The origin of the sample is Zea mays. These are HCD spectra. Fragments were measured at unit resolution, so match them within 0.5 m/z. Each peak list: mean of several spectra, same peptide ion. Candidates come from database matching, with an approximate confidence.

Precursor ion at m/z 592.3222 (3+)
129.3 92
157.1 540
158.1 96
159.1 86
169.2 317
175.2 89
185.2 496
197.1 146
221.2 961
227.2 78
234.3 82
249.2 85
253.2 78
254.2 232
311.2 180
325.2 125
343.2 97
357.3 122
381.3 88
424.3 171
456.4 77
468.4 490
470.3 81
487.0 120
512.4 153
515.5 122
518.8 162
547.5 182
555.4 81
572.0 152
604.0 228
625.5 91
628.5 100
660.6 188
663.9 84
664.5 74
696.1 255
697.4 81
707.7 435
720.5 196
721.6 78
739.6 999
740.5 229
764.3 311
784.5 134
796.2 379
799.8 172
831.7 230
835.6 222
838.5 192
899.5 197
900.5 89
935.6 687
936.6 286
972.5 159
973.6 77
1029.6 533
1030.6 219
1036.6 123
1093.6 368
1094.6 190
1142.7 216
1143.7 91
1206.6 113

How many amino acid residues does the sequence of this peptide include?
Residues: 16.

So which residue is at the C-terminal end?
R = arginine.

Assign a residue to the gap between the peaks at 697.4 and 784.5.
Taking the difference yields 87.1, in agreement with serine (S), residue mass 87.0.

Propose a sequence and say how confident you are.
IAISALLGHDSYLVM[+15.9949]R
ID confidence: high

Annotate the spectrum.
157.1 = a2 or y1-H2O, 175.2 = y1, 185.2 = b2, 357.3 = a4, 456.4 = b5, 518.8 = y8 2+, 547.5 = y9 2+, 604.0 = y10 2+, 660.6 = y11 2+, 664.5 = b7-H2O, 696.1 = y12 2+, 697.4 = y5, 739.6 = y13 2+ or b8, 784.5 = y6, 796.2 = y14 2+, 831.7 = y15 2+, 899.5 = y7, 900.5 = y7 M+1, 1036.6 = y8, 1093.6 = y9, 1094.6 = y9 M+1, 1206.6 = y10

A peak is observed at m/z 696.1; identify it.
That's y12 2+ at m/z 696.1, in other words the last 12 residues (ALLGHDSYLVMR), charge 2+.

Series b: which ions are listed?
b2 and b5.

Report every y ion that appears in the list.
y1, y5, y6, y7, y8, y9, y10, y11, y12, y14 and y15.